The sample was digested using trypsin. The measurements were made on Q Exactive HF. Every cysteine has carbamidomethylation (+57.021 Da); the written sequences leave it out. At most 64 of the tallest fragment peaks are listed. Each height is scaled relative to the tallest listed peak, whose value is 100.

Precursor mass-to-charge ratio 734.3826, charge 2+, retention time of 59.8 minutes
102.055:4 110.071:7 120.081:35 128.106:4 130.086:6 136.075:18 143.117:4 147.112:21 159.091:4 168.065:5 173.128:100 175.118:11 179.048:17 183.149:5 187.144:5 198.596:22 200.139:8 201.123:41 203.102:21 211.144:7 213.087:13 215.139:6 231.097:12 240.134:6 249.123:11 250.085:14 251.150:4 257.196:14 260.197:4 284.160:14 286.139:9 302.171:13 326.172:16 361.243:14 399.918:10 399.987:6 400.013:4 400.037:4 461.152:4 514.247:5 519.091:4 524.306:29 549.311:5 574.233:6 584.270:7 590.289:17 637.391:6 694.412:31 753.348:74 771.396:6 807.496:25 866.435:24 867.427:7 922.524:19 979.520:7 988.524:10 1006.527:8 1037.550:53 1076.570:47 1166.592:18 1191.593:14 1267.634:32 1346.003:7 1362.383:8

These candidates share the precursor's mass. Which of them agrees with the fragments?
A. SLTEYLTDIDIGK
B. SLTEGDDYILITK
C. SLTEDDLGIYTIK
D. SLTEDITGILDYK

The answer is C. b and y ions matched to peaks: 6 for A, 7 for B, 13 for C and 7 for D.

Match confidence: very high, 99%
Explained peaks:
mz,ion
173.13,a2
1037.55,y9
201.12,b2
1267.63,y11
694.41,y6
524.31,y4
807.50,y7
203.10,internal TE-CO
147.11,y1
922.52,y8
1166.59,y10
136.08,imm(Y)
284.16,b3-H2O
361.24,y3
302.17,b3
213.09,internal TE-H2O
231.10,internal TE
286.14,internal DLG
130.09,y1-NH3
637.39,y5
215.14,internal LT
187.14,internal LT-CO
102.06,imm(E)
260.20,y2
461.15,internal TEDD